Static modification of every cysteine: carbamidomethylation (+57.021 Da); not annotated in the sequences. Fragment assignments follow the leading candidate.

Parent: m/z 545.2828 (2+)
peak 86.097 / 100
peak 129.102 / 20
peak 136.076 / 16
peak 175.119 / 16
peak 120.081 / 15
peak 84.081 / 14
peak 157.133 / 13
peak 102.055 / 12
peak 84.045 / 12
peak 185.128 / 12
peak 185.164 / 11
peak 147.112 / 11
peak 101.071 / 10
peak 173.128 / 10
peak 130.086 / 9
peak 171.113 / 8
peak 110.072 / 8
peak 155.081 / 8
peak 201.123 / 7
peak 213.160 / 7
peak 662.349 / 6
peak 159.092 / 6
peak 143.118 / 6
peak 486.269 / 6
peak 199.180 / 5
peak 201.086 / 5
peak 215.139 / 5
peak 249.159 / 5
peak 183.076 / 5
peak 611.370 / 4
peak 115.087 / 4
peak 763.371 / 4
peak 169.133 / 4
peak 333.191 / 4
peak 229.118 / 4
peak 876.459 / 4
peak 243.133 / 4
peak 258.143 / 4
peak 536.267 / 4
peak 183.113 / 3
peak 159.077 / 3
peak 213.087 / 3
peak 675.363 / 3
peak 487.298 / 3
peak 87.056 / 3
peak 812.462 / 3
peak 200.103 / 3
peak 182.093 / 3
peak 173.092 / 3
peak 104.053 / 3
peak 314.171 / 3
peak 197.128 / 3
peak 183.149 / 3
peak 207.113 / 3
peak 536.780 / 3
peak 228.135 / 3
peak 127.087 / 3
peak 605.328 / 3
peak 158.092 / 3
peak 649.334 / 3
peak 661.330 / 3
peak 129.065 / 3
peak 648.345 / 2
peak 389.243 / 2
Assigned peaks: 147.112 = y1 | 389.243 = y3 | 662.349 = y5 | 200.103 = b2 | 129.102 = y1-H2O | 130.086 = y1-NH3 | 258.143 = y2-H2O | 182.093 = b2-H2O | 183.076 = b2-NH3 | 101.071 = a1 | 536.267 = precursor-H2O²⁺ | 536.780 = precursor-NH3²⁺ | 486.269 = internal-VSWL | 84.045 = imm. E-H2O | 84.081 = imm. K-NH3 | 86.097 = imm. L/I | 102.055 = imm. E | 159.092 = imm. W
Assignment: QAEVSWLEK
Confidence: good, 95%
Modifications: none; Formula: C49H76N12O16; Precursor mass error: +0.8 ppm; Backbone bonds with an ion: 4 of 8; Source protein: Uncharacterized protein (PANT1444_LOCUS9514, A0A7S0EJT5); Measured neutral mass: 1088.551 Da; Residues whose order the peaks leave open: Q1-A2, E3-V4, S5-W6, L7-E8

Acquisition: In terms of species, the sample is from Phaeocystis antarctica. Digest: trypsin. The instrument was Q Exactive.